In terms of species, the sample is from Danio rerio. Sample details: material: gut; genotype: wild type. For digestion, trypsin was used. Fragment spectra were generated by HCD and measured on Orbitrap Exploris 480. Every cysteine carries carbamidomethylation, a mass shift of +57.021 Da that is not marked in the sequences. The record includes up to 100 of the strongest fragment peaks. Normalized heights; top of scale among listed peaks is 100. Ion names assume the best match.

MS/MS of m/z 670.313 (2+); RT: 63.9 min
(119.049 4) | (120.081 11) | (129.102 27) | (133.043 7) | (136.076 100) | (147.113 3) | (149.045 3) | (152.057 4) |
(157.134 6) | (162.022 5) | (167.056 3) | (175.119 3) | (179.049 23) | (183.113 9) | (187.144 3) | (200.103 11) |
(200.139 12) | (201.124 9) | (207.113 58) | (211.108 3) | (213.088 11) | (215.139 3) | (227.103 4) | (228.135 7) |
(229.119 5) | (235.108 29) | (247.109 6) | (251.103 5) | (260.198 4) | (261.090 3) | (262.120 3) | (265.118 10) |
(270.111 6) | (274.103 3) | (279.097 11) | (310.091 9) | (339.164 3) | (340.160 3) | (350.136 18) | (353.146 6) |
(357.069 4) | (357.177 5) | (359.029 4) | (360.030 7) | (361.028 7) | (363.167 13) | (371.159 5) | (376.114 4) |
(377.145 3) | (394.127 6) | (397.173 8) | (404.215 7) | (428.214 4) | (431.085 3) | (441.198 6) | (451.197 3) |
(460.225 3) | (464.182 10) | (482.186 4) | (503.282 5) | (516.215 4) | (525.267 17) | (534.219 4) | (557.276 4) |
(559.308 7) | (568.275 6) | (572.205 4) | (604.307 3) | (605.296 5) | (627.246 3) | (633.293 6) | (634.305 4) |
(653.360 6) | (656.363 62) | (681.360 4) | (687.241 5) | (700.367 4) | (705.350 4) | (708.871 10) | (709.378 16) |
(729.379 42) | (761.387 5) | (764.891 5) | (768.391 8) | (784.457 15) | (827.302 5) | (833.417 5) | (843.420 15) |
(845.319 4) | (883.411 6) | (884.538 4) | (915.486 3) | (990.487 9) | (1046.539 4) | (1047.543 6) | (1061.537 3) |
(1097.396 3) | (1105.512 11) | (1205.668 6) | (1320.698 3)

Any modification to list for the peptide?
No reportable modification.

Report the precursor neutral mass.
The value is 1338.611 Da, the product of (m/z − 1.00728) and 2.

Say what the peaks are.
y1 +K (147.113), y4 +DAA (404.215), y5 +V (503.282), y7 +PE (729.379), y8 +N (843.420), y9 +F (990.487), y10 +D (1105.512), b2 +AY (235.108), b3 +D (350.136), y1-H2O (129.102), y2-H2O (200.139), y2-NH3 (201.124), a2 (207.113), internal VDAA (357.177), internal DFN (377.145), internal PEVD (441.198), imm F (120.081), imm Y (136.076)

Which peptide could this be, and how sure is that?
{"AYDFNPEVDAAK": "99%"}

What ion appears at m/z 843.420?
The signal at m/z 843.420 is annotated y8: the last 8 residues (NPEVDAAK), charge 1+.

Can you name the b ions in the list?
b2 and b3.

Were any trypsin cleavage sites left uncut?
There are none.